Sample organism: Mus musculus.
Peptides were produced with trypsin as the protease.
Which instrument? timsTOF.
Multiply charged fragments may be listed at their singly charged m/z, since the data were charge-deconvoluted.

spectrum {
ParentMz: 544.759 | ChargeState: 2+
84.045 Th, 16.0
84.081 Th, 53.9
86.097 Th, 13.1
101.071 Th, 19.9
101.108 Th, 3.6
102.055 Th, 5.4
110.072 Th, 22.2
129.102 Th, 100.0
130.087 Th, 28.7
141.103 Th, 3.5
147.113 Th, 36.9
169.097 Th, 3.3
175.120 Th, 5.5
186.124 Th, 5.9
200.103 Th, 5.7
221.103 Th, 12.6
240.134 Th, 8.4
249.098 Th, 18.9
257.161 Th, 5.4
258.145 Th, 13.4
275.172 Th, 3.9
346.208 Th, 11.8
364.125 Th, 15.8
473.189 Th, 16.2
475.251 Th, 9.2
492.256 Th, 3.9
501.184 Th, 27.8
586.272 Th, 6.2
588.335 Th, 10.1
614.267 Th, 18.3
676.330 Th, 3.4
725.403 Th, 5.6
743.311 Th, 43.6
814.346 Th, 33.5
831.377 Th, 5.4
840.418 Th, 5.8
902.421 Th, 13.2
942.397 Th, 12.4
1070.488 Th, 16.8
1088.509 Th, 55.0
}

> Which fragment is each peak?
147.11 -> y1 +K; 275.17 -> y2 +Q; 346.21 -> y3 +A; 475.25 -> y4 +E; 588.34 -> y5 +L; 840.42 -> y7 +DH; 249.10 -> b2 +[-17.0265]-QH; 364.13 -> b3 +D; 501.18 -> b4 +H; 614.27 -> b5 +L; 743.31 -> b6 +E; 814.35 -> b7 +A; 129.10 -> y1-H2O; 130.09 -> y1-NH3; 257.16 -> y2-H2O; 258.15 -> y2-NH3; 84.05 -> a1; 221.10 -> a2; 473.19 -> a4; 586.27 -> a5; 1088.51 -> parent; 200.10 -> internal AQ; 84.08 -> imm(K-NH3); 86.10 -> imm(L/I); 101.07 -> imm(Q); 101.11 -> imm(K); 102.06 -> imm(E); 110.07 -> imm(H)

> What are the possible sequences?
[-17.0265]-QHDHLEAQK - high, 99%

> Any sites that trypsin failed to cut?
None.

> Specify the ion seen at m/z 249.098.
That peak, m/z 249.098, is b2: the first 2 residues (QH), charge 1+.